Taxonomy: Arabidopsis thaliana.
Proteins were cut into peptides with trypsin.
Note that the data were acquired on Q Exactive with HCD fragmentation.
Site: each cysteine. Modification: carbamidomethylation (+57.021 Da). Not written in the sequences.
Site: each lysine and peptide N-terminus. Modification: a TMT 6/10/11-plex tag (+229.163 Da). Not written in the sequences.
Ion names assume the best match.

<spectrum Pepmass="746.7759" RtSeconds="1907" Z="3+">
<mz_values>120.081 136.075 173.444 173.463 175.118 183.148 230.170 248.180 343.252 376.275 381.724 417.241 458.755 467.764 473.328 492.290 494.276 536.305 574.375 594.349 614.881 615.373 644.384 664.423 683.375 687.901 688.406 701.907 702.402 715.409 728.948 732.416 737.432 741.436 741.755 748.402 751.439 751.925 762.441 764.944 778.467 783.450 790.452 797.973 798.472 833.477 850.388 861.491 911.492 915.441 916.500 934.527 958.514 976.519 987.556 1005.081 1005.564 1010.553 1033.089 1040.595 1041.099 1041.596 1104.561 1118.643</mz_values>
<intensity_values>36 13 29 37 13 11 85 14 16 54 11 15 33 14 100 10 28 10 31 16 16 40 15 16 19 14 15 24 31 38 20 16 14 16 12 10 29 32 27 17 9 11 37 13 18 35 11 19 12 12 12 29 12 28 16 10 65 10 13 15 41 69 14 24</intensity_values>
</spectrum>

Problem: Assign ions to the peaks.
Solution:
imm F 120.08
tag ion 230.17
b1 343.25
y1 376.28
y2 536.31
b7++ 614.88
b4 644.38
b8++ 664.42
y3 683.38
b9++ 728.95
b10++ 778.47
y9++ 797.97
y9++ M+1 798.47
y5 911.49
y6 1010.55

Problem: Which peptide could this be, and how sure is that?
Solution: {"LSVDKNLVEVFCK": "secure"}

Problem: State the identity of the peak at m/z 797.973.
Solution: The m/z 797.973 peak is y9++, meaning the last 9 residues (KNLVEVFCK), charge 2+.

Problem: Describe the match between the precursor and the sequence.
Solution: The error is -0.2 ppm relative to the theoretical m/z of 746.7760.